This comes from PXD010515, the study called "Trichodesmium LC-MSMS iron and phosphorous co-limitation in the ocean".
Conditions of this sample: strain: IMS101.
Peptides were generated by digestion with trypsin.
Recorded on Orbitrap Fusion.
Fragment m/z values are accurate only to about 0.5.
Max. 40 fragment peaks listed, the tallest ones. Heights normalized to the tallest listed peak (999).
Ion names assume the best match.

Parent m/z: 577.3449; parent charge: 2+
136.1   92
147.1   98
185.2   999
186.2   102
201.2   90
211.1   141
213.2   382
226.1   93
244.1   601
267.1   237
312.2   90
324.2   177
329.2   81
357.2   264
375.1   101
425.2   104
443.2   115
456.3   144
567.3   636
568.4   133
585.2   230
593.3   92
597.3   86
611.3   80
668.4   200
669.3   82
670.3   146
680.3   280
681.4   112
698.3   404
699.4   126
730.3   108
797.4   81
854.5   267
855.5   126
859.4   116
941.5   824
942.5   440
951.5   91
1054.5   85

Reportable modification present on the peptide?
No, there is none to report.

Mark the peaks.
* 147.1 = y1
* 244.1 = y2
* 567.3 = y5
* 668.4 = y6
* 854.5 = y8
* 941.5 = y9
* 1054.5 = y10
* 213.2 = b2
* 226.1 = y2-H2O
* 185.2 = a2
* 329.2 = a4
* 357.2 = b4 or y3
* 797.4 = y7 or b8
* 669.3 = y6 M+1
* 855.5 = y8 M+1
* 942.5 = y9 M+1

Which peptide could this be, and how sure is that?
VLSGETPLLPK (firm)